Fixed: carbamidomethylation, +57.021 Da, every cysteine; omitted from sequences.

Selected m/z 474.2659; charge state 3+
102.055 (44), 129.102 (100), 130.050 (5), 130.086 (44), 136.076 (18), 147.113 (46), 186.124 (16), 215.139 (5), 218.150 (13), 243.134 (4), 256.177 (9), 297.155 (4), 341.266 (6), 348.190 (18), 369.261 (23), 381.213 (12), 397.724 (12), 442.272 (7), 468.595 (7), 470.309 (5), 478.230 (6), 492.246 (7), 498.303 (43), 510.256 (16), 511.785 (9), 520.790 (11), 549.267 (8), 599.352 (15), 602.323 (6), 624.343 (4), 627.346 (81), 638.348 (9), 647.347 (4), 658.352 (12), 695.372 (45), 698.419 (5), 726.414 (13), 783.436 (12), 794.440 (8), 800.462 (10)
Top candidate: RVIEEVGKEYAK
Match probability: 0.99
Other contenders: none found
Monoisotopic mass: 1419.7722 Da
Error: +2.6 ppm
Share of listed intensity explained: 92%
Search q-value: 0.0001
Protein: Pyruvate synthase subunit PorA (porA, F4LRY4)
Protein positions: 234-245
Observed mass: 1419.776 Da
Residues the ladder does not order: R1-V2
Annotation: y(1) = 147.113 | y(2) = 218.150 | y(3) = 381.213 | y(4) = 510.256 | y(5) = 638.348 | y(6) = 695.372 | y(6)²⁺ = 348.190 | y(7) = 794.440 | y(7)²⁺ = 397.724 | b(2) = 256.177 | b(3) = 369.261 | b(4) = 498.303 | b(5) = 627.346 | b(6) = 726.414 | b(7) = 783.436 | b(9)²⁺ = 520.790 | b(10)²⁺ = 602.323 | y(1)-H2O = 129.102 | y(1)-NH3 = 130.086 | y(4)-H2O = 492.246 | b(9)-H2O²⁺ = 511.785 | a(3) = 341.266 | a(4) = 470.309 | a(5) = 599.352 | a(6) = 698.419 | internal-GK = 186.124 | internal-IE-CO = 215.139 | internal-IE = 243.134 | internal-GKEY = 478.230 | immonium E = 102.055 | immonium Y = 136.076

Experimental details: Sample conditions: organism: SEM1b microbial consortium (Ruminiclostridium thermocellum, Coprothermobacter proteolyticus, Methanothermobacter thermautotrophicus and others); material: cells from culture; medium: spruce cellulose medium; time: 23 h. Digested with trypsin. Acquisition: HCD on Q Exactive.